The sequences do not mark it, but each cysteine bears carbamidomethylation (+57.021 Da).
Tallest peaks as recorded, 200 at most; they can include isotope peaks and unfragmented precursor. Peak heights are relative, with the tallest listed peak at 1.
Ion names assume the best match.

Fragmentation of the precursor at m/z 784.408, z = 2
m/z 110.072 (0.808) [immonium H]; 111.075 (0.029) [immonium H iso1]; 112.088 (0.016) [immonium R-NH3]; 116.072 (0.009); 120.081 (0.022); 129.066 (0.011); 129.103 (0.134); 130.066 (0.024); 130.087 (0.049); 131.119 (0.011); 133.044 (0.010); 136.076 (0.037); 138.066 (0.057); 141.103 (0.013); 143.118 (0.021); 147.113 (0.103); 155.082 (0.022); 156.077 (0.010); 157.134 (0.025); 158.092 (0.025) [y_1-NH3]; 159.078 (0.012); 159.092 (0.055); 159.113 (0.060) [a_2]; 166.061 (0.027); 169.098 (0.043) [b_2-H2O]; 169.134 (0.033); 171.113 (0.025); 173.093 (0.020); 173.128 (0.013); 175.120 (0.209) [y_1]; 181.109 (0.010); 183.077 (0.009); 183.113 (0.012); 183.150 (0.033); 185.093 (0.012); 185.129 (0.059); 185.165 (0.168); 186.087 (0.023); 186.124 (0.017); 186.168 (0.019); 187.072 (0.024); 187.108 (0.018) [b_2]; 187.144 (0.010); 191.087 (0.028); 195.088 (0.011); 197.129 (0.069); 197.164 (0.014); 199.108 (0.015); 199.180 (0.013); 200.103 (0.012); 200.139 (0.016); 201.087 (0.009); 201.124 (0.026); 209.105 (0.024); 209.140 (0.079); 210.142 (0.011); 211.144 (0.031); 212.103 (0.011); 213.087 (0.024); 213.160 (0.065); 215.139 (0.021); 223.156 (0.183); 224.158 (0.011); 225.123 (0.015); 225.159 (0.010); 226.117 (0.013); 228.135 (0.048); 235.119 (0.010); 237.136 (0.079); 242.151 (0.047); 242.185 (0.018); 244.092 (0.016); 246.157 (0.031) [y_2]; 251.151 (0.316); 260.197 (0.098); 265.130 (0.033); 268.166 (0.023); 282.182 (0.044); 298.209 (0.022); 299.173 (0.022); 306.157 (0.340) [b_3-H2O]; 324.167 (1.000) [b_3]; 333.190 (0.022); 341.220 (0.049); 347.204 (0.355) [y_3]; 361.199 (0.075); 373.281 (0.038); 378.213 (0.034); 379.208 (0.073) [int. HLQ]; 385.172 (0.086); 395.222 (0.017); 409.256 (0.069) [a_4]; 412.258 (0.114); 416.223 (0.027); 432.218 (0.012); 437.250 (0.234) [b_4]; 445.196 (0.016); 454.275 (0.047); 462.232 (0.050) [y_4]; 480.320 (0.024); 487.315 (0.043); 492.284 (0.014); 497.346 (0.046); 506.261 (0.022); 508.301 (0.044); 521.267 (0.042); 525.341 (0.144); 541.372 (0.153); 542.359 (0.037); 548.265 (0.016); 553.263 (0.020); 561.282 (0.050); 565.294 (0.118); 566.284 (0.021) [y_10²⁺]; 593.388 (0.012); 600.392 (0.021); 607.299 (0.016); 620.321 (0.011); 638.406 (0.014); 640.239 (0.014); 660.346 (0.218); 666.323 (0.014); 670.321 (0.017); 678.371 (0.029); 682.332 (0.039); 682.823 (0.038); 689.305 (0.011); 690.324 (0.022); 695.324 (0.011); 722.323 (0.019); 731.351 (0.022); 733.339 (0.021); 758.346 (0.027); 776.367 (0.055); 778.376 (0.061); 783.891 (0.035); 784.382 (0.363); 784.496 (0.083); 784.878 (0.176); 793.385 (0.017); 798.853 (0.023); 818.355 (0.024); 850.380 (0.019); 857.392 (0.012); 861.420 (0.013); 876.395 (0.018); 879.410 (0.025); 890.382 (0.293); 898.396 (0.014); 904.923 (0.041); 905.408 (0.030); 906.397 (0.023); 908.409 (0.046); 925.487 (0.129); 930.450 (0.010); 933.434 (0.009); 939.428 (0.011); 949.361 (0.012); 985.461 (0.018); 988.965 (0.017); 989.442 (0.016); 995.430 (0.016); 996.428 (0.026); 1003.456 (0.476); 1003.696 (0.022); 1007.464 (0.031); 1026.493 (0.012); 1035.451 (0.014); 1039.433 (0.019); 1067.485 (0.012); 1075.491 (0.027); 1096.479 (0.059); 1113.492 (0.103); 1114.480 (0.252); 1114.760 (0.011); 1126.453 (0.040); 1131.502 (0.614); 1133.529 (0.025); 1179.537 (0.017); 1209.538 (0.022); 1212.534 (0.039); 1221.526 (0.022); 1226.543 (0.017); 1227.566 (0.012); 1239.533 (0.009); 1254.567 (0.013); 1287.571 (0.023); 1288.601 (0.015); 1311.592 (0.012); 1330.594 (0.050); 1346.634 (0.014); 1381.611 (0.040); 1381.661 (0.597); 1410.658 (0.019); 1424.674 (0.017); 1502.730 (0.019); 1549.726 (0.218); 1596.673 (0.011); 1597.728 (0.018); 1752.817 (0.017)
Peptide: SVHLQLDDVVDTAR
Probability: 90%
Explained intensity: 27%
Bonds covered: 7 of 13
From protein: DNA protection during starvation protein (dps, A0ABY3YXL0)
Residues: 48-61
Residues the ladder does not order: S1-V2, Q5-V10

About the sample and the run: Source species: Streptomyces rimosus subsp. rimosus. Experimental condition: material: cells. Peptides were generated by digestion with trypsin. Recorded on Q Exactive HF. Fragment peaks have been charge-reduced to 1+ wherever their charge could be determined.